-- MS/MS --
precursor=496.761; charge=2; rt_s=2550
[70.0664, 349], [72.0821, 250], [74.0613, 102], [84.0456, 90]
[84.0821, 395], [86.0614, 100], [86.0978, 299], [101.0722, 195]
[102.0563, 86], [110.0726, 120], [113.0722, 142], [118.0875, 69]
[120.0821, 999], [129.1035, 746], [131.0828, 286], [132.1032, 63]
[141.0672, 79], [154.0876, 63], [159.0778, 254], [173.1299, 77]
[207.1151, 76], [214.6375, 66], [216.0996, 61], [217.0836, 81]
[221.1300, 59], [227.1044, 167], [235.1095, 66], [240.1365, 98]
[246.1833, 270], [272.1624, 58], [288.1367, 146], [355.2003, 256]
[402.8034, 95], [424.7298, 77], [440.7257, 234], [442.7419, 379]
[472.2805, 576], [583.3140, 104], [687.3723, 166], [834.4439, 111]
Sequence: GTFSQPEKV
Assignment confidence: 99%
Modifications: none; Calculated mass: 991.4975 Da; Bond coverage: 5 of 8; Protein match: Mitotic checkpoint protein BUB3 (BUB3, O43684); Location: 132-140; Species: Homo sapiens; Observed mass: 991.507 Da
Peak annotations: imm P at 70.0664, imm V at 72.0821, imm T at 74.0613, imm E-H2O at 84.0456, imm K-NH3 at 84.0821, imm Q at 101.0722, imm E at 102.0563, y1+ at 118.0875, imm F at 120.0821, a2+ at 131.0828, b2-H2O+ at 141.0672, b2+ at 159.0778, internal FS-CO at 207.1151, internal SQ at 216.0996, internal PE at 227.1044, internal FS at 235.1095, y2+ at 246.1833, b3-H2O+ at 288.1367, internal PEK at 355.2003, y4+ at 472.2805, y5-NH3+ at 583.3140, y6+ at 687.3723, y7+ at 834.4439

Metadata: Source organism: Homo sapiens. No protease was added before measurement. Fragmentation by HCD; spectra measured on Q Exactive HF.